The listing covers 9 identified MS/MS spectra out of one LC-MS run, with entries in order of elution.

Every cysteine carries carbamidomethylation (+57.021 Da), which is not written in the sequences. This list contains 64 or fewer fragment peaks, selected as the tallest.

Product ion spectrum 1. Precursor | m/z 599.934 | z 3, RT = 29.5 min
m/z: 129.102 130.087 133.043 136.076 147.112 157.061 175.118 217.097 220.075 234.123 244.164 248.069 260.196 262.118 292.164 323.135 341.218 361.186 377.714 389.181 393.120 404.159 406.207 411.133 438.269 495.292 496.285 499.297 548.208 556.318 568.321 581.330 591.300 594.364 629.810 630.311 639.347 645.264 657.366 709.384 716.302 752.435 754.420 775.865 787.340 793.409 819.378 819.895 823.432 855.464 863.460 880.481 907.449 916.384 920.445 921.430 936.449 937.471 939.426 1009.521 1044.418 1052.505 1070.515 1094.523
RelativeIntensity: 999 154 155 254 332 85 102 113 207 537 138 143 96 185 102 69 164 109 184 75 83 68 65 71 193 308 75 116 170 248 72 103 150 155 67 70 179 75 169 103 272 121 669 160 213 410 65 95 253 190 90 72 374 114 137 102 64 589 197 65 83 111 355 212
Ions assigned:
- y1 +R, 175.118
- y4 +PLN, 499.297
- y5 +G, 556.318
- y6 +T, 657.366
- y7 +P, 754.420
- y7(2+), 377.714
- y8 +T, 855.464
- y11(2+) +CDK, 629.810
- y13(2+) +YE, 775.865
- y14(2+) +S, 819.378
- b2 +CS, 248.069
- b3 +Y, 411.133
- b3-H2O, 393.120
- a1, 133.043
- a2, 220.075
- CDK internal, 404.159
- immonium Y, 136.076
- y11(2+)+i, 630.311
Proposed sequence: CSYECDKTPTGPLNR (secure)
Bonds covered: 10 of 14; Precursor neutral mass: 1796.780 Da; Order not fixed by the main ion series: C5-K7, P12-N14
Probably co-isolated: NFNNDVGPPPK, 2+, precursor 599.79. Ions: y1 147.112, y2 244.164, b2 262.118, y3 341.218, y4 438.269, y5 495.292, y7 709.384, y8 823.432, y9 937.471

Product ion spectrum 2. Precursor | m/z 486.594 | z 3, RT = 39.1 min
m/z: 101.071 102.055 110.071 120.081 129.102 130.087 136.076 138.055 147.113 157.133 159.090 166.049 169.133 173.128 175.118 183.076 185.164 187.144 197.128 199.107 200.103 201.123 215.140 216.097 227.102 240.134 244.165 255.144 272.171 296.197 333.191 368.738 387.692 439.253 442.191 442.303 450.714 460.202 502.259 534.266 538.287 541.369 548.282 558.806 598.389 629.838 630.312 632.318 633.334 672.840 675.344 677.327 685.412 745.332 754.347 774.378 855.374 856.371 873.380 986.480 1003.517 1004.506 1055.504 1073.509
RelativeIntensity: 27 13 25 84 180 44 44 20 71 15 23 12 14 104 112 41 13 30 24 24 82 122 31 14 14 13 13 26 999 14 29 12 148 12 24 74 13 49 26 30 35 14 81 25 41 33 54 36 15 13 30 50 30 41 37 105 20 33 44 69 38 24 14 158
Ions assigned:
- y1 +K, 147.113
- y4 +YVE, 538.287
- y5 +H, 675.344
- y8 +SQL, 1003.517
- y8(2+), 502.259
- y9(2+) +L, 558.806
- y11(2+) +AA, 629.838
- b2 +AQ, 200.103
- y1-H2O, 129.102
- y1-NH3, 130.087
- y8-NH3, 986.480
- b2-NH3, 183.076
- immonium Q, 101.071
- immonium E, 102.055
- immonium H, 110.071
- immonium Y, 136.076
Proposed sequence: AQAALSQLHYVEK (probable)
Bonds covered: 6 of 12; Precursor neutral mass: 1456.760 Da; Order not fixed by the main ion series: A1-Q2, S6-L8, Y10-E12
Probably co-isolated: KVTIVGSPESQWK, 3+, precursor 486.94. Ions: y2 333.191, b4 442.303, b5 541.369, y4 548.282, b6 598.389, y5 677.327, y6 774.378

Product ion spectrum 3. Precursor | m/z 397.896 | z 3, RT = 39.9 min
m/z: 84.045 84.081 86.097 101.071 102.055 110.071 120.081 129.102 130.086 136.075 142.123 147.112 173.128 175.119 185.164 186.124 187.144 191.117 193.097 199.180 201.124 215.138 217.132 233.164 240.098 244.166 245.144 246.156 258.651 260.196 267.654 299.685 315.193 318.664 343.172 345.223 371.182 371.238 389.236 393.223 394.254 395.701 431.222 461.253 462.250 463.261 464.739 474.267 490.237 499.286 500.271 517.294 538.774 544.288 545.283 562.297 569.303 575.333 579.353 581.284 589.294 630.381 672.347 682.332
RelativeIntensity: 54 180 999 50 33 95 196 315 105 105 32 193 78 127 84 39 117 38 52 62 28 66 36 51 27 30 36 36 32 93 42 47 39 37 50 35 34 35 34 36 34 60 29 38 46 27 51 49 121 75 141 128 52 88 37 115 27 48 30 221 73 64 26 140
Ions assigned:
- y1 +K, 147.112
- y2 +L, 260.196
- y3 +E, 389.236
- y4 +Q, 517.294
- y5 +L, 630.381
- b5, 461.253
- b6 +T, 562.297
- y1-H2O, 129.102
- y1-NH3, 130.086
- y4-H2O, 499.286
- y4-NH3, 500.271
- b3-H2O(2+), 120.081
- b6-H2O, 544.288
- a2, 101.071
- GK internal, 186.124
- TL-CO internal, 187.144
- TL internal, 215.138
- immonium E-H2O, 84.045
- immonium K-NH3, 84.081
- immonium L/I, 86.097
- immonium E, 102.055
Proposed sequence: AGKGFTLQELK (secure)
Bonds covered: 6 of 10; Precursor neutral mass: 1190.666 Da; Order not fixed by the main ion series: A1-F5

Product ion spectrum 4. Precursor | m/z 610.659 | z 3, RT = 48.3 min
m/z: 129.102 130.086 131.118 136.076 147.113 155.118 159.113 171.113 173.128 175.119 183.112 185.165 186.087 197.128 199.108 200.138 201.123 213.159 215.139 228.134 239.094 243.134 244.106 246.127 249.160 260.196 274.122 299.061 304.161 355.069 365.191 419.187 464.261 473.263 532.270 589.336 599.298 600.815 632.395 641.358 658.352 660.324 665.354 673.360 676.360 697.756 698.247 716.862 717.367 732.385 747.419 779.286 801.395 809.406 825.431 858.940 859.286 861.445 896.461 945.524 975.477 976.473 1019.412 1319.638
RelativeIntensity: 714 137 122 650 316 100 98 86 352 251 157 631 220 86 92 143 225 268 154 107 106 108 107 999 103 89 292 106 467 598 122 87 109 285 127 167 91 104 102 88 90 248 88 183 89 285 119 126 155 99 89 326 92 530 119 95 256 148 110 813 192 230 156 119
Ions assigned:
- y1 +R, 175.119
- y2 +E, 304.161
- y3 +D, 419.187
- y4 +L, 532.270
- y6 +SL, 732.385
- y8 +DQ, 975.477
- y11 +SEK, 1319.638
- y11(2+), 660.324
- y12(2+) +I, 716.862
- y14(2+) +GQ, 809.406
- y15(2+) +V, 858.940
- b2 +LV, 213.159
- a2, 185.165
- y12(2+)+i, 717.367
- y8+i, 976.473
Proposed sequence: LVGQISEKDQSLLDER (secure)
Bonds covered: 10 of 15; Precursor neutral mass: 1828.955 Da; Order not fixed by the main ion series: G3-Q4, S6-K8, D9-Q10, S11-L12

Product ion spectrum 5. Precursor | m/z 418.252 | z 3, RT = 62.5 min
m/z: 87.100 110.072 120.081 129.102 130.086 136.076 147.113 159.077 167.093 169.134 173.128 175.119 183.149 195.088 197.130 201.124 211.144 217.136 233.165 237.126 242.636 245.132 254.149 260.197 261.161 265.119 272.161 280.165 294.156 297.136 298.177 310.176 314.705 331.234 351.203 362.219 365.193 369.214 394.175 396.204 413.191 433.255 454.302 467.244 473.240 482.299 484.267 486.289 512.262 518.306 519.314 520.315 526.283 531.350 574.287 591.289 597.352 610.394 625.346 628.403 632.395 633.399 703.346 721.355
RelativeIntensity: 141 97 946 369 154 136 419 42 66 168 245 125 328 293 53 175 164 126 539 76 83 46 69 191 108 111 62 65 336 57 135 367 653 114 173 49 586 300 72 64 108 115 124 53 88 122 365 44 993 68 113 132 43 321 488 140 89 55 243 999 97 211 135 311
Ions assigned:
- y1 +K, 147.113
- y2 +L, 260.197
- y3 +A, 331.234
- y5 +LS, 531.350
- y6 +P, 628.403
- y6(2+), 314.705
- b2 +GH, 195.088
- b3 +V, 294.156
- b4 +A, 365.193
- b5 +F, 512.262
- b6 +I, 625.346
- y1-H2O, 129.102
- y1-NH3, 130.086
- y4-NH3(2+), 201.124
- y6-H2O, 610.394
- a2, 167.093
- a5, 484.267
- a6, 597.352
- SA internal, 159.077
- IP-CO internal, 183.149
- IP internal, 211.144
- FI-CO internal, 233.165
- LSA-H2O internal, 254.149
- FI internal, 261.161
- LSA internal, 272.161
- PLS-H2O internal, 280.165
- PLS internal, 298.177
- PLSA internal, 369.214
- PLSAL internal, 482.299
- immonium H, 110.072
- immonium F, 120.081
Proposed sequence: GHVAFIPLSALK (secure)
Bonds covered: 9 of 11; Precursor neutral mass: 1251.734 Da; Order not fixed by the main ion series: G1-H2, L8-S9

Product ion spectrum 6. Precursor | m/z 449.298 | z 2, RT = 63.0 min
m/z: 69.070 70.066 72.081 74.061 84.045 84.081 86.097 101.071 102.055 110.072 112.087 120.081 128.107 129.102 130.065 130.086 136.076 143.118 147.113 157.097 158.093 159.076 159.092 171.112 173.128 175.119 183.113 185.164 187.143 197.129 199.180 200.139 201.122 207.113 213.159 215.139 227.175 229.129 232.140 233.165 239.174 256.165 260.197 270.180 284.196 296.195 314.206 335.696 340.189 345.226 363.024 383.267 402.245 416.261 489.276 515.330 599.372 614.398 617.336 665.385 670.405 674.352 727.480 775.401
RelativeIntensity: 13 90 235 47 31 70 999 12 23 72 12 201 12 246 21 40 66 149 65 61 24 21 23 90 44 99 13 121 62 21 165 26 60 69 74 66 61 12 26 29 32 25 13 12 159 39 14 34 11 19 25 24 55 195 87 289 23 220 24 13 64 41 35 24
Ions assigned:
- y1 +R, 175.119
- y4 +GLA, 416.261
- y5 +V, 515.330
- y6 +V, 614.398
- y7 +I, 727.480
- b2 +GL, 171.112
- b3 +I, 284.196
- b4 +V, 383.267
- y1-NH3, 158.093
- y2-NH3, 229.129
- a2, 143.118
- IV-CO internal, 185.164
- LI-CO internal, 199.180
- IV internal, 213.159
- LI internal, 227.175
- VGL internal, 270.180
- immonium V, 72.081
- immonium L/I, 86.097
- immonium R-NH3, 112.087
Proposed sequence: GLIVVGLAR (secure)
Bonds covered: 5 of 8; Precursor neutral mass: 896.581 Da; Order not fixed by the main ion series: G1-L2, G6-A8
Probably co-isolated: GVVTLVTGGASGLGR, 3+, precursor 448.59. Ions: b2 157.097, y2 232.140, b3 256.165, y3 345.226, y4 402.245, y5 489.276, y7 617.336, y9 775.401

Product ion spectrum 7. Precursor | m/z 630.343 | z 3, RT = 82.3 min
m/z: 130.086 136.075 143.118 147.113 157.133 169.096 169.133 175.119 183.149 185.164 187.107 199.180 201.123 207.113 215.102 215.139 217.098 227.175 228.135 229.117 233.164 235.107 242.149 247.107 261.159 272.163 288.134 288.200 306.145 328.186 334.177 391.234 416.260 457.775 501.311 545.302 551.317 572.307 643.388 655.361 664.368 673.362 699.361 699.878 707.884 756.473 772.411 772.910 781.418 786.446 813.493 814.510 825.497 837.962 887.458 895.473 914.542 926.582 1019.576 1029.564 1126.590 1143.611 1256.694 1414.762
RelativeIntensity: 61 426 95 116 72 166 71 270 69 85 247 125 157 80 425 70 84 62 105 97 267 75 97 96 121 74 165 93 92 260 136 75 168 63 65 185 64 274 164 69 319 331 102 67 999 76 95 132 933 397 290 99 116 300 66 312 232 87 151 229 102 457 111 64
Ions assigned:
- y1 +R, 175.119
- y2 +L, 288.200
- y3 +Q, 416.260
- y4 +E, 545.302
- y5 +Q, 673.362
- y6 +L, 786.446
- y7 +K, 914.542
- y7(2+), 457.775
- y8 +D, 1029.564
- y9 +N, 1143.611
- y9(2+), 572.307
- y10 +I, 1256.694
- y11(2+) +A, 664.368
- y12 +S, 1414.762
- y12(2+), 707.884
- y13(2+) +F, 781.418
- y14(2+) +I, 837.962
- y15(2+) +D, 895.473
- b2 +VD, 215.102
- b3 +I, 328.186
- y9-NH3, 1126.590
- y13-H2O(2+), 772.411
- y13-NH3(2+), 772.910
- a2, 187.107
- DI-CO internal, 201.123
- FS-CO internal, 207.113
- FS-H2O internal, 217.098
- IN internal, 228.135
- DI internal, 229.117
- IF-CO internal, 233.164
- FS internal, 235.107
- LQ internal, 242.149
- IF internal, 261.159
- FSA-H2O internal, 288.134
- FSA internal, 306.145
Proposed sequence: VDIFSAINDKLQEQLR (secure)
Bonds covered: 15 of 15; Precursor neutral mass: 1888.007 Da; Order not fixed by the main ion series: none

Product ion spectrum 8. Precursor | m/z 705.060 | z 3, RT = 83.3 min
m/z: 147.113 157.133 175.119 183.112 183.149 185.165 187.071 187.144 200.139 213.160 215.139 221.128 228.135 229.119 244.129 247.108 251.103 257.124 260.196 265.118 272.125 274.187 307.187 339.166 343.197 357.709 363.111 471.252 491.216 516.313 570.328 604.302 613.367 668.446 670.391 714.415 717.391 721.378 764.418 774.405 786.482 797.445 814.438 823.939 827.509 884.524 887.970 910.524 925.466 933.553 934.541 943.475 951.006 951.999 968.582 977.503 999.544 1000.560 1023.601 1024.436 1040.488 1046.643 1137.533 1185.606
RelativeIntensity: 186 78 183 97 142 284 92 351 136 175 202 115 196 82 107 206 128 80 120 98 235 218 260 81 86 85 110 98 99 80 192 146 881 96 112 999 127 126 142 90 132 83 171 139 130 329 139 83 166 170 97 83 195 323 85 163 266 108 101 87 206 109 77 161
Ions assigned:
- y1 +K, 147.113
- y2 +I, 260.196
- y6, 814.438
- y7 +Y, 977.503
- y15(2+), 951.006
- b2 +VL, 213.160
- b9, 1023.601
- a2, 185.165
Proposed sequence: VLIDRLPDTLYYDLYIK (probable)
Bonds covered: 6 of 16; Precursor neutral mass: 2112.158 Da; Order not fixed by the main ion series: V1-L2, I3-T9, Y12-Y15

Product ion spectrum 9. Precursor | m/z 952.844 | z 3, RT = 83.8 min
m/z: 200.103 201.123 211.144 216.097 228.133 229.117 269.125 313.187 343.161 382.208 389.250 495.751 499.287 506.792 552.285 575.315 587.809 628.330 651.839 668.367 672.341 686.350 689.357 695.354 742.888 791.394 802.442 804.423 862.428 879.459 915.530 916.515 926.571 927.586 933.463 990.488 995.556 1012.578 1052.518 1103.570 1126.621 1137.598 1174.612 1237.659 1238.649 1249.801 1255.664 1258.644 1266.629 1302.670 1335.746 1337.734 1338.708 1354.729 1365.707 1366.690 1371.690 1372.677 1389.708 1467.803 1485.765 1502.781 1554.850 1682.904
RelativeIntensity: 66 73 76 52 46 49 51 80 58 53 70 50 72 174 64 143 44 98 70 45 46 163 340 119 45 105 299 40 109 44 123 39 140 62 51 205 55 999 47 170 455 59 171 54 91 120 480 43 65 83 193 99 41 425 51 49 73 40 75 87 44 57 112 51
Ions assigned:
- y3 +TIR, 389.250
- y5 +GE, 575.315
- y6 +N, 689.357
- y7 +L, 802.442
- y8 +L, 915.530
- y9 +P, 1012.578
- y9(2+), 506.792
- y10 +N, 1126.621
- y11 +E, 1255.664
- y12 +V, 1354.729
- y13 +I, 1467.803
- y14 +S, 1554.850
- y15 +Q, 1682.904
- b5, 499.287
- b6 +E, 628.330
- b7 +Y, 791.394
- b8 +A, 862.428
- b9 +Q, 990.488
- b9(2+), 495.751
- b10 +L, 1103.570
- b10(2+), 552.285
- b11 +A, 1174.612
- b11(2+), 587.809
- b12 +Q, 1302.670
- b12(2+), 651.839
- b13 +S, 1389.708
- b13(2+), 695.354
- b14 +I, 1502.781
- y9-NH3, 995.556
- y11-H2O, 1237.659
- b13-H2O, 1371.690
- b13-NH3, 1372.677
- b13-H2O(2+), 686.350
- b14-NH3, 1485.765
- b14-H2O(2+), 742.888
- AQ internal, 200.103
- SI internal, 201.123
- PL internal, 211.144
- QS internal, 216.097
- LN internal, 228.133
- VE internal, 229.117
- AQL internal, 313.187
- VEN internal, 343.161
Proposed sequence: LGKAEEYAQLAQSIVENPLLNGETIR (secure)
Bonds covered: 18 of 25; Precursor neutral mass: 2855.510 Da; Order not fixed by the main ion series: L1-E5, G22-E23, T24-R26

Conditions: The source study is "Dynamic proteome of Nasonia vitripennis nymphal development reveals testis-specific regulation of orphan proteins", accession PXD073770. The material is from Nasonia vitripennis. Protein digestion was performed with trypsin. Analysis was carried out on Q Exactive HF.